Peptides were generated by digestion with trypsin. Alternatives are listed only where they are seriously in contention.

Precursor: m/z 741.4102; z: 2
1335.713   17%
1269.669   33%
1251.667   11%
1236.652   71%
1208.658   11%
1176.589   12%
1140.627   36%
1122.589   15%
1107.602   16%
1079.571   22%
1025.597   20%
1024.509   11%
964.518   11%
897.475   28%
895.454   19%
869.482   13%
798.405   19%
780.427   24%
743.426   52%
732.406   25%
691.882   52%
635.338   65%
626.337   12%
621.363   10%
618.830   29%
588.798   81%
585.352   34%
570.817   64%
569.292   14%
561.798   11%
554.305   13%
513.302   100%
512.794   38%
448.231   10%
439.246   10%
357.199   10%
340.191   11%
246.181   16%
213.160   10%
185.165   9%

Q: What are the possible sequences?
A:
#1 VLEN[Deamidated]GQRVPLEVK - 99%

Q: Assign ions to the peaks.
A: 185.165 (a2) | 213.160 (b2) | 246.181 (y2) | 513.302 (y9 2+) | 554.305 (b10 2+) | 570.817 (y10 2+) | 585.352 (y5) | 618.830 (b11 2+) | 626.337 (y11-H2O 2+) | 635.338 (y11 2+) | 691.882 (y12 2+) | 732.406 (precursor-H2O 2+) | 798.405 (b7) | 869.482 (a8) | 897.475 (b8) | 1025.597 (y9) | 1107.602 (b10) | 1140.627 (y10) | 1208.658 (a11) | 1236.652 (b11) | 1251.667 (y11-H2O) | 1269.669 (y11) | 1335.713 (b12)

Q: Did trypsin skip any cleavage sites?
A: The count is 1, after R7.